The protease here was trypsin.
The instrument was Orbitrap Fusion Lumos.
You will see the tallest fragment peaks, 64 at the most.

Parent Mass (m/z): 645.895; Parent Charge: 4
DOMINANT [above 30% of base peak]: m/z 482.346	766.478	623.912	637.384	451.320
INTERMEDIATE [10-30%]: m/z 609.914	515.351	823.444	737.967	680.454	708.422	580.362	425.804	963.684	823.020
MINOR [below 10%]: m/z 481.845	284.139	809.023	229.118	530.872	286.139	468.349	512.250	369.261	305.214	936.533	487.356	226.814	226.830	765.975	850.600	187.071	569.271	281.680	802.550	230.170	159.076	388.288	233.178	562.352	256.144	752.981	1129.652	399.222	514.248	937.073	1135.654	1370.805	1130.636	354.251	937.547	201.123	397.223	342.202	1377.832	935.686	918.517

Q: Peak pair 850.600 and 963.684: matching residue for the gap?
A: The separation is 113.084, consistent with leucine or isoleucine (L/I) at residue mass 113.084.

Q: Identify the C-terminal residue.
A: Lysine [K].

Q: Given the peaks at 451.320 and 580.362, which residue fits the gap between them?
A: They sit 129.042 apart, and that matches glutamate (E) (residue mass 129.043).

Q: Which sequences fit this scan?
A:
- [TMTpro]-K[TMTpro]LLPWIDGLLDAGEK[TMTpro]	high, 99%

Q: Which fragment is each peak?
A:
482.346 → b3 2+
766.478 → b8 2+
623.912 → b5 2+
637.384 → y3
451.320 → y1
823.444 → y5
737.967 → b7 2+
680.454 → b6 2+
708.422 → y4
580.362 → y2
425.804 → b2 2+
963.684 → b3
823.020 → b9 2+
284.139 → int PW
229.118 → int ID
530.872 → b4 2+
286.139 → int IDG
512.250 → int PWID
369.261 → b1 2+
305.214 → cleaved tag
936.533 → y6
850.600 → b2
187.071 → int DA
569.271 → int PWIDG
281.680 → y2-H2O 2+
159.076 → int DA-CO
562.352 → y2-H2O
256.144 → int PW-CO
399.222 → int IDGL
937.073 → b11 2+
201.123 → int ID-CO
397.223 → int LPW
342.202 → int LLD
935.686 → a3
918.517 → y6-H2O

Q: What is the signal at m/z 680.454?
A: The peak at m/z 680.454 is b6 2+: the first 6 residues (KLLPWI), charge 2+.

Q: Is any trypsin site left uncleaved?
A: 1, on the C-terminal side of K1.

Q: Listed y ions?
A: y1, y2, y3, y4, y5 and y6.

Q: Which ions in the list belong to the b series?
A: b1, b2, b3, b4, b5, b6, b7, b8, b9 and b11.